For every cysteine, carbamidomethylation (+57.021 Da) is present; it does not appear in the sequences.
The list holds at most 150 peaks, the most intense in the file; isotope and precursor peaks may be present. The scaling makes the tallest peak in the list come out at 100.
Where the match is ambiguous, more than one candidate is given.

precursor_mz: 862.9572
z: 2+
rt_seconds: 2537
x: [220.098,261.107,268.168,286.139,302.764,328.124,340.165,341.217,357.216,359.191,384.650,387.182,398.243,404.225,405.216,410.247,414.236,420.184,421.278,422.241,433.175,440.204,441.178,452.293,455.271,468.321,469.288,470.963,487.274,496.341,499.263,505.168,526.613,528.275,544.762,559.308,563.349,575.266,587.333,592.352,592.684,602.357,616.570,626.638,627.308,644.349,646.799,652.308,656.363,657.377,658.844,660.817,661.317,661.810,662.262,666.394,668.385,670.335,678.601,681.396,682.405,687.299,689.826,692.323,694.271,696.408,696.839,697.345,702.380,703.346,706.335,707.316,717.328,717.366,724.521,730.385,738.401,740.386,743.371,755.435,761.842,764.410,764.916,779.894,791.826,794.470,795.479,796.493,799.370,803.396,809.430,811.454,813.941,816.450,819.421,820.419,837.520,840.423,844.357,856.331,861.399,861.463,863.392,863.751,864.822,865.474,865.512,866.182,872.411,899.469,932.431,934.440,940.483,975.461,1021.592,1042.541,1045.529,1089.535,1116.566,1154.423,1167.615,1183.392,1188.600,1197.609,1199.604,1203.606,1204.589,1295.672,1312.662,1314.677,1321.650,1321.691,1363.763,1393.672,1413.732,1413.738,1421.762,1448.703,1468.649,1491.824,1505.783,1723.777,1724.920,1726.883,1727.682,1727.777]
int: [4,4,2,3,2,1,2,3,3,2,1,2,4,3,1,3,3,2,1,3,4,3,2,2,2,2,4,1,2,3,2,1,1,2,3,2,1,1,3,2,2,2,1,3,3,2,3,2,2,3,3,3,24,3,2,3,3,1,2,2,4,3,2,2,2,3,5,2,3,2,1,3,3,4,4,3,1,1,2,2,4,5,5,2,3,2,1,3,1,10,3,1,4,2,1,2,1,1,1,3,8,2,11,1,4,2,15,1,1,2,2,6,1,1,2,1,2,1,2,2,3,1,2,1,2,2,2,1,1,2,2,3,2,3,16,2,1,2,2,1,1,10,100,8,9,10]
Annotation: 404.225 y4+ | 803.396 y8+ | 1116.566 y11+ +Q(+0.98)AI | 1203.606 y12+ +S | 658.844 y13++ +L | 1413.732 y14+ +P | 738.401 b7+ | 1021.592 b10+ +AIV | 1321.691 b13+ +NAD | 687.299 y7-NH3+ | 1724.920 prec+
Proposed sequence: TPLPLSQ(+0.98)AIVNADGTAR
Estimated probability: 0.35
Alternatives: none in contention
Measured neutral mass: 1723.900 Da

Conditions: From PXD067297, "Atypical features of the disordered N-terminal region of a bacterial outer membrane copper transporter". The origin of the sample is Caulobacter vibrioides NA1000. Sample conditions: strain: NA1000; medium: PYE. Proteolysis: trypsin. The data come from timsTOF Pro.